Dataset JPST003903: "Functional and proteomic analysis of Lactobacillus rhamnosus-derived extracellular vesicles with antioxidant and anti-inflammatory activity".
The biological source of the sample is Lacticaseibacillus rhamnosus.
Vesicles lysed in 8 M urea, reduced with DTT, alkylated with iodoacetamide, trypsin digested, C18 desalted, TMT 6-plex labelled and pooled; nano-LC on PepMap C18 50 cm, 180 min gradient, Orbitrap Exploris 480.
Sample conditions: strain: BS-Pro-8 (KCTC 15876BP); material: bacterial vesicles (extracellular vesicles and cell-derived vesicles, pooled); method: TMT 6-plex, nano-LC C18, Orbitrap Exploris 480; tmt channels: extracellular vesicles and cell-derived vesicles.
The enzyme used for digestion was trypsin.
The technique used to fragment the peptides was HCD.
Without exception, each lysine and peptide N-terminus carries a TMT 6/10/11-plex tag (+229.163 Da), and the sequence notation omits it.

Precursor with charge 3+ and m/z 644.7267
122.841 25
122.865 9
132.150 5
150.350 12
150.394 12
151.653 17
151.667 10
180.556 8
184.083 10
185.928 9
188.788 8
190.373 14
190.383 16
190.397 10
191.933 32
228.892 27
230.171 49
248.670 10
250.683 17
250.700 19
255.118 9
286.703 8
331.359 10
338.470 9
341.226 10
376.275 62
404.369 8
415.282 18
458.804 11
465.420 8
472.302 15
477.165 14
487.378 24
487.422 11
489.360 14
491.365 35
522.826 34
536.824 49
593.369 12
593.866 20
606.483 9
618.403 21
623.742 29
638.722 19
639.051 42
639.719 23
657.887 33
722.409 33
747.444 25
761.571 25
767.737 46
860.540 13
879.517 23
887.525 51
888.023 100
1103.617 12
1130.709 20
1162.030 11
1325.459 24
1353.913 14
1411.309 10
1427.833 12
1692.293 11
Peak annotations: 376.275: y1 | 230.171: whole tag | 536.824: b5^2 | 639.051: parent-NH3^3 | 722.409: b8^2 | 657.887: b7^2 | 747.444: y4 | 618.403: y3 | 638.722: parent-H2O^3 | 415.282: b3^2 | 472.302: b4^2 | 489.360: y2 | 593.369: b6^2 | 1103.617: y7
Possible peptides:
1. KLENELEELK (very strong, 99%)
Formula: C78[13C]12H153N16[15N]3O26; Protein match: Transcription elongation factor GreA (greA, A0A0E3CRS6); Protein positions: 15-24; Neutral mass: 1931.158 Da